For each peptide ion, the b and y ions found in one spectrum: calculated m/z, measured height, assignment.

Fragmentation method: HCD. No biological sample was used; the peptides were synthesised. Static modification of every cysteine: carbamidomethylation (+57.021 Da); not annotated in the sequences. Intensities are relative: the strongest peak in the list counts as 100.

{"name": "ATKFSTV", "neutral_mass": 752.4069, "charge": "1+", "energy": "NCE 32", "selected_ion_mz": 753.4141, "ms2": [[173.09, 6, "b2+"], [219.13, 8, "y2+"], [301.19, 34, "b3+"], [306.17, 2, "y3+"], [448.26, 100, "b4+"], [453.23, 5, "y4+"], [535.29, 32, "b5+"], [581.33, 34, "y5+"], [636.34, 18, "b6+"], [682.38, 5, "y6+"]]}

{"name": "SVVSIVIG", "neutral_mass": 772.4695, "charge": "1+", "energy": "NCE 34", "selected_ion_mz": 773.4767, "ms2": [[187.11, 100, "b2+"], [189.12, 7, "y2+"], [286.18, 61, "b3+"], [288.19, 5, "y3+"], [373.21, 68, "b4+"], [486.29, 57, "b5+"], [585.36, 27, "b6+"]]}

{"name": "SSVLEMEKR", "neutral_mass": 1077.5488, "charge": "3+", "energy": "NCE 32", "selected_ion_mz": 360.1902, "ms2": [[175.07, 42, "b2+"], [175.12, 77, "y1+"], [274.14, 22, "b3+"], [282.15, 6, "y4++"], [303.21, 49, "y2+"], [346.67, 8, "y5++"], [387.22, 2, "b4+"], [403.22, 22, "y6++"], [432.26, 20, "y3+"], [452.75, 2, "y7++"], [496.27, 1, "y8++"], [563.30, 71, "y4+"], [692.34, 100, "y5+"], [805.42, 53, "y6+"]]}

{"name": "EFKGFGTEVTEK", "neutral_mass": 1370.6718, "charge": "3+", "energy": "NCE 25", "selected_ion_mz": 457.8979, "ms2": [[147.11, 21, "y1+"], [189.11, 2, "y3++"], [238.64, 9, "y4++"], [276.16, 15, "y2+"], [353.68, 13, "y6++"], [377.20, 75, "y3+"], [476.27, 100, "y4+"], [548.29, 11, "y10++"], [605.31, 75, "y5+"], [621.82, 8, "y11++"], [666.32, 6, "b6+"], [706.36, 15, "y6+"], [763.38, 8, "y7+"], [896.41, 4, "b8+"], [967.47, 2, "y9+"]]}

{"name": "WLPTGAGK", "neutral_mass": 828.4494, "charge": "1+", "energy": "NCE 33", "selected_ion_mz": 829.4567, "ms2": [[204.13, 3, "y2+"], [275.17, 4, "y3+"], [300.17, 4, "b2+"], [332.19, 14, "y4+"], [433.24, 7, "y5+"], [530.29, 100, "y6+"], [626.33, 3, "b6+"], [643.38, 6, "y7+"]]}

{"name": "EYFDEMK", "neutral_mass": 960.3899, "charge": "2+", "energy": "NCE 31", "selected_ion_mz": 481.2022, "ms2": [[147.11, 42, "y1+"], [278.15, 63, "y2+"], [293.11, 5, "b2+"], [335.15, 18, "y5++"], [407.20, 27, "y3+"], [416.68, 2, "y6++"], [522.22, 99, "y4+"], [669.29, 100, "y5+"], [832.35, 6, "y6+"]]}

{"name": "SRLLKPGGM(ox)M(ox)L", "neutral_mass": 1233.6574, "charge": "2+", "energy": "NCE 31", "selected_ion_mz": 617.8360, "ms2": [[244.14, 8, "b2+"], [279.14, 9, "y2+"], [357.22, 5, "b3+"], [405.25, 4, "b8++"], [470.31, 16, "b4+"], [478.77, 14, "b9++"], [552.29, 10, "b10++"], [598.40, 100, "b5+"], [637.27, 39, "y6+"], [752.48, 8, "b7+"], [765.36, 5, "y7+"], [809.50, 9, "b8+"], [956.53, 4, "b9+"]]}

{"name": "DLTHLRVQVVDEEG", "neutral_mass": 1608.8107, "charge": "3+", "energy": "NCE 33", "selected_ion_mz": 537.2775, "ms2": [[205.08, 4, "y2+"], [229.12, 14, "b2+"], [330.17, 3, "b3+"], [368.71, 3, "b6++"], [467.22, 7, "b4+"], [482.27, 67, "b8++"], [531.81, 77, "b9++"], [580.31, 5, "b5+"], [581.34, 27, "b10++"], [638.85, 100, "b11++"], [703.38, 35, "b12++"], [736.41, 3, "b6+"], [767.90, 2, "b13++"], [835.48, 4, "b7+"], [963.54, 6, "b8+"], [1062.61, 7, "b9+"], [1161.67, 2, "b10+"], [1276.70, 2, "b11+"]]}

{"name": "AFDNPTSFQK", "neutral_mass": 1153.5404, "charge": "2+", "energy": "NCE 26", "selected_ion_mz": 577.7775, "ms2": [[147.11, 16, "y1+"], [219.11, 43, "b2+"], [275.17, 6, "y2+"], [334.14, 23, "b3+"], [354.19, 9, "y6++"], [411.21, 4, "y7++"], [422.24, 9, "y3+"], [448.18, 16, "b4+"], [468.72, 2, "y8++"], [509.27, 14, "y4+"], [542.26, 11, "y9++"], [610.32, 10, "y5+"], [646.28, 2, "b6+"], [707.37, 96, "y6+"], [821.42, 34, "y7+"], [936.44, 100, "y8+"], [1008.44, 3, "b9+"], [1083.51, 2, "y9+"]]}

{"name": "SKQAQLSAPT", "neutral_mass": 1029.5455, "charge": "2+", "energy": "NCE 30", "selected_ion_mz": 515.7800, "ms2": [[120.07, 2, "y1+"], [216.13, 3, "b2+"], [217.12, 100, "y2+"], [288.16, 7, "y3+"], [344.19, 1, "b3+"], [415.23, 3, "b4+"], [488.27, 1, "y5+"], [543.29, 3, "b5+"], [656.37, 4, "b6+"], [743.40, 4, "b7+"], [814.44, 20, "b8+"]]}

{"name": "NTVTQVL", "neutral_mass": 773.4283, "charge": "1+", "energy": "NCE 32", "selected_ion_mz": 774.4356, "ms2": [[132.10, 18, "y1+"], [216.10, 100, "b2+"], [231.17, 13, "y2+"], [315.17, 76, "b3+"], [359.23, 9, "y3+"], [416.21, 51, "b4+"], [460.28, 10, "y4+"], [544.27, 24, "b5+"], [643.34, 26, "b6+"]]}

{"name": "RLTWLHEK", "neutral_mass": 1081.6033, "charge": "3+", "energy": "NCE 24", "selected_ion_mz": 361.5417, "ms2": [[147.11, 33, "y1+"], [186.12, 4, "b3++"], [207.11, 22, "y3++"], [263.65, 15, "y4++"], [270.19, 33, "b2+"], [276.16, 19, "y2+"], [279.16, 14, "b4++"], [356.69, 4, "y5++"], [371.24, 60, "b3+"], [404.23, 11, "b6++"], [413.21, 100, "y3+"], [468.76, 21, "b7++"], [526.30, 58, "y4+"], [557.32, 80, "b4+"], [670.40, 29, "b5+"], [712.38, 13, "y5+"]]}

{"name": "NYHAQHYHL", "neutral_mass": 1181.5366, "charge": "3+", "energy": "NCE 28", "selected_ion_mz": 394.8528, "ms2": [[132.10, 62, "y1+"], [269.16, 74, "y2+"], [285.15, 17, "y4++"], [376.17, 8, "b6++"], [384.69, 33, "y6++"], [415.17, 13, "b3+"], [432.22, 40, "y3+"], [453.22, 100, "y7++"], [486.21, 8, "b4+"], [526.23, 8, "b8++"], [534.75, 26, "y8++"], [569.28, 33, "y4+"], [614.27, 14, "b5+"], [697.34, 12, "y5+"], [751.33, 12, "b6+"], [768.38, 36, "y6+"], [914.39, 15, "b7+"]]}

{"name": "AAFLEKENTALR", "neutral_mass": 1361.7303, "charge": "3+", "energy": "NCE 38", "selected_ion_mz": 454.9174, "ms2": [[143.08, 46, "b2+"], [175.12, 55, "y1+"], [288.20, 23, "y2+"], [290.15, 10, "b3+"], [359.24, 37, "y3+"], [416.24, 56, "y7++"], [460.29, 32, "y4+"], [480.76, 15, "y8++"], [537.30, 16, "y9++"], [574.33, 68, "y5+"], [610.84, 6, "y10++"], [646.35, 1, "y11++"], [703.37, 100, "y6+"], [831.47, 53, "y7+"], [960.51, 43, "y8+"], [1073.59, 7, "y9+"]]}